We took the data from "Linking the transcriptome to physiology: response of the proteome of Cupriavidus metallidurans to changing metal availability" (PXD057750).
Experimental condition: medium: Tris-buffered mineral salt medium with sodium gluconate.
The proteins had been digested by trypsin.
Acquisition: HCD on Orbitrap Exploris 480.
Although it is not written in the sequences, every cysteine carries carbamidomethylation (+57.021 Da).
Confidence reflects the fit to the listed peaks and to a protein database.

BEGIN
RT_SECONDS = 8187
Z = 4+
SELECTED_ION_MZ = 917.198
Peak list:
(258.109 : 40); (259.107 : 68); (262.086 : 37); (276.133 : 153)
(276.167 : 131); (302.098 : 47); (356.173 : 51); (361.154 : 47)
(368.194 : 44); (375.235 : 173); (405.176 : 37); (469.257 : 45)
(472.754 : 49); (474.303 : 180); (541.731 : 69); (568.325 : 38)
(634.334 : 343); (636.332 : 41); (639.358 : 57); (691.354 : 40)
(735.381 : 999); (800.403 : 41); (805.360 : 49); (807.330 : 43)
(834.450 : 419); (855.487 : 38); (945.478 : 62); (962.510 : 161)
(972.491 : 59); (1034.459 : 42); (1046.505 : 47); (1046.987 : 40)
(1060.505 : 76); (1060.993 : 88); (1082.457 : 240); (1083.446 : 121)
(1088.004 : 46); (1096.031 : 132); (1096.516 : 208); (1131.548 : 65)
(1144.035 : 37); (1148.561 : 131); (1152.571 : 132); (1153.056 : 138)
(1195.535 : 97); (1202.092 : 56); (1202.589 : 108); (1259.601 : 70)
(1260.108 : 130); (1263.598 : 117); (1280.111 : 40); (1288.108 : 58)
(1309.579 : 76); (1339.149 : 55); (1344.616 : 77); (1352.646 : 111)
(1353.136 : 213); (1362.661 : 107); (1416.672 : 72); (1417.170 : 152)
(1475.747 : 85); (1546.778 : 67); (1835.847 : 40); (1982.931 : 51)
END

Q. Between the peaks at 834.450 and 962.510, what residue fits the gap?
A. Difference 128.060, in line with glutamine (Q) (residue mass 128.059).

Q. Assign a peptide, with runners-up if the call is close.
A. FQEQDRYDINNEGLLFHAIVDGEQVTCVVTR [confident, 99%]

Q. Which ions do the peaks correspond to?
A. 276.167 [y2]; 375.235 [y3]; 474.303 [y4]; 634.334 [y5]; 735.381 [y6]; 368.194 [y6++]; 834.450 [y7]; 962.510 [y8]; 1148.561 [y10]; 1263.598 [y11]; 1362.661 [y12]; 1475.747 [y13]; 1546.778 [y14]; 972.491 [y17++]; 276.133 [b2]; 405.176 [b3]; 1082.457 [b8]; 541.731 [b8++]; 1195.535 [b9]; 1309.579 [b10]; 805.360 [b13++]; 1835.847 [b15]; 1982.931 [b16]; 1060.505 [b17++]; 1096.031 [b18++]; 1152.571 [b19++]; 1202.092 [b20++]; 1259.601 [b21++]; 1288.108 [b22++]; 1352.646 [b23++]; 1416.672 [b24++]; 945.478 [y8-NH3]; 472.754 [y8-H2O++]; 1131.548 [y10-NH3]; 259.107 [b2-NH3]; 1144.035 [b19-NH3++]; 258.109 [int(QE)]; 262.086 [int(TC)]; 302.098 [int(DGE)]; 356.173 [int(FHA)]; 361.154 [int(VTC)]; 469.257 [int(LFHA)]; 1202.589 [b20++ isotope]; 1260.108 [b21++ isotope]; 1353.136 [b23++ isotope]; 1417.170 [b24++ isotope]

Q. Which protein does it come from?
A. DUF1488 domain-containing protein (Rmet_1187, Q1LP53), residues 6 to 36.

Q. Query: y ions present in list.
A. y2, y3, y4, y5, y6, y7, y8, y10, y11, y12, y13, y14 and y17.

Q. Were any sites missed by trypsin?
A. 1, namely after R6.

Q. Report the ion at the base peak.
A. m/z 735.381 is identified as y6, representing the last 6 residues (TCVVTR), charge 1+.